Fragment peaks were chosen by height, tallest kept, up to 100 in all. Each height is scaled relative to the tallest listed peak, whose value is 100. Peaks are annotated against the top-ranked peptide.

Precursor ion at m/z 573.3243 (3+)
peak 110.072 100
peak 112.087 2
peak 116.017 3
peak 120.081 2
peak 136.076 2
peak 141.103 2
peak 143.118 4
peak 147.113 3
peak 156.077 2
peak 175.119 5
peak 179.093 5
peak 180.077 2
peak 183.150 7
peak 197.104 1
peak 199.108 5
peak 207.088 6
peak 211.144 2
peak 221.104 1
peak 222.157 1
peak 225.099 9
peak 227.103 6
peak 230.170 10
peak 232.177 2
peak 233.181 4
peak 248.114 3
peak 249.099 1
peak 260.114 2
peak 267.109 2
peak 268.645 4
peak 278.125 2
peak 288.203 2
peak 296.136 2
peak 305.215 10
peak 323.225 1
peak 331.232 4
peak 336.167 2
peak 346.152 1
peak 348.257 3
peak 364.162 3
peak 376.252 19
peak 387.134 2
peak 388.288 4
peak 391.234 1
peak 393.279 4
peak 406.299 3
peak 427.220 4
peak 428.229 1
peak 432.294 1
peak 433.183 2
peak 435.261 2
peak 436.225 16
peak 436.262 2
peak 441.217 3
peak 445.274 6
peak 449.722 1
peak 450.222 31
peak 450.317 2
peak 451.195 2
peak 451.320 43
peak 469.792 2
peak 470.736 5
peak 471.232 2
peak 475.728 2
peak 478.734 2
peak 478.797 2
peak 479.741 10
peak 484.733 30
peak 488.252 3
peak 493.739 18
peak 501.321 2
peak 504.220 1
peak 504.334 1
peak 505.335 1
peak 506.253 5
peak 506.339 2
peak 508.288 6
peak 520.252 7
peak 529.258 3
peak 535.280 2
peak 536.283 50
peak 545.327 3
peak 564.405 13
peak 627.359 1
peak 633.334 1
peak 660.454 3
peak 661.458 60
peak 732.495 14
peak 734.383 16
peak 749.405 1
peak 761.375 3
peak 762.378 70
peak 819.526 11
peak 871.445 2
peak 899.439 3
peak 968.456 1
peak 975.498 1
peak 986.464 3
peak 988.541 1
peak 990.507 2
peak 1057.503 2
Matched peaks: 110.072 -> immonium H | 183.150 -> int(PI-CO) | 197.104 -> int(HS-CO) | 199.108 -> int(PE-CO) | 207.088 -> int(HS-H2O) | 211.144 -> int(PI) | 225.099 -> int(HS) | 227.103 -> int(PE) | 249.099 -> int(EH-H2O) | 267.109 -> int(EH) | 278.125 -> int(HSA-H2O) | 296.136 -> int(HSA) | 305.215 -> whole tag | 331.232 -> y3^2+ | 346.152 -> int(PEH-H2O) | 348.257 -> a1 | 364.162 -> int(PEH) | 376.252 -> b1 | 387.134 -> int(C[Carbamidomethyl]PE) | 441.217 -> b5-H2O^2+ | 450.222 -> b5^2+ | 451.195 -> int(PEHS) | 451.320 -> y1 | 469.792 -> y6-H2O^2+ | 478.797 -> y6^2+ | 484.733 -> b6-H2O^2+ | 493.739 -> b6^2+ | 508.288 -> a2 | 520.252 -> b7-H2O^2+ | 529.258 -> b7^2+ | 536.283 -> b2 | 564.405 -> y2 | 633.334 -> b3 | 661.458 -> y3 | 732.495 -> y4 | 734.383 -> a4 | 762.378 -> b4 | 819.526 -> y5 | 871.445 -> a5 | 899.439 -> b5 | 968.456 -> b6-H2O | 986.464 -> b6 | 1057.503 -> b7
First choice: [TMTpro]-AC[Carbamidomethyl]PEHSAPIK[TMTpro] [almost certain]
Modified residues: a TMTpro tag on the N-terminus, carbamidomethylation on C2 and a TMTpro tag on K10; Calculated mass: 1716.9478 Da; Precursor mass error: +1.9 ppm; Explained intensity: 77%; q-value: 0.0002; From protein: Sialin (SLC17A5, Q9NRA2); Protein positions: 82-91; Taxon: Homo sapiens

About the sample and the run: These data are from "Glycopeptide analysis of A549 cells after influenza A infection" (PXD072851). Sample conditions: organism: Homo sapiens; influenza A virus; strain: A549; material: cells; fraction: F13. Protein cleavage by trypsin. Fragmentation technique: HCD.